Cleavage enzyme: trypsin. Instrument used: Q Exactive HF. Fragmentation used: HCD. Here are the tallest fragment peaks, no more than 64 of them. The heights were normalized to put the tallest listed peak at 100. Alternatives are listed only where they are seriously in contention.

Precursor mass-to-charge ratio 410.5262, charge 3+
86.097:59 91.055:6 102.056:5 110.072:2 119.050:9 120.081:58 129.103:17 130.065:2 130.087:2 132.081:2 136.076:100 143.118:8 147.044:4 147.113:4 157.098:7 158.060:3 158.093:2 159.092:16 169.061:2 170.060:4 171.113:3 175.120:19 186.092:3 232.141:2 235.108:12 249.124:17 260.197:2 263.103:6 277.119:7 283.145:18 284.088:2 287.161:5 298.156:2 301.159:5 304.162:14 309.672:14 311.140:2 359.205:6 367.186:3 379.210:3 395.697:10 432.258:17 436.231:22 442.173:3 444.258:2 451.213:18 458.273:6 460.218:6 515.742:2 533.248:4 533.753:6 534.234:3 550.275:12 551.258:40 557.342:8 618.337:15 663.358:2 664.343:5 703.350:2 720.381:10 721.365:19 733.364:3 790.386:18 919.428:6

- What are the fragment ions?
  102.056 (immonium E) | 120.081 (immonium F) | 136.076 (immonium Y) | 158.093 (y_1-NH3) | 159.092 (immonium W) | 175.120 (y_1) | 249.124 (internal-FE-CO) | 277.119 (internal-FE) | 283.145 (a_2) | 301.159 (y_4-NH3^2+) | 304.162 (y_2) | 309.672 (y_4^2+) | 311.140 (b_2) | 367.186 (y_5^2+) | 395.697 (y_6^2+) | 432.258 (y_3) | 451.213 (y_7-H2O^2+) | 460.218 (y_7^2+) | 533.753 (y_8^2+) | 618.337 (y_4) | 733.364 (y_5) | 790.386 (y_6) | 919.428 (y_7)

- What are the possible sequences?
  1. YFEGDWKER 99%

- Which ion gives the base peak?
  m/z 136.076 is immonium Y: the immonium ion of tyrosine.

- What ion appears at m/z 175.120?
  m/z 175.120 is y_1: the last residue (R), charge 1+.

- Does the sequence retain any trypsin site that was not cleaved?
  After K7; 1 in total.

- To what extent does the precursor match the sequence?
  Calculation gives m/z 410.5244, hence an error of +4.5 ppm.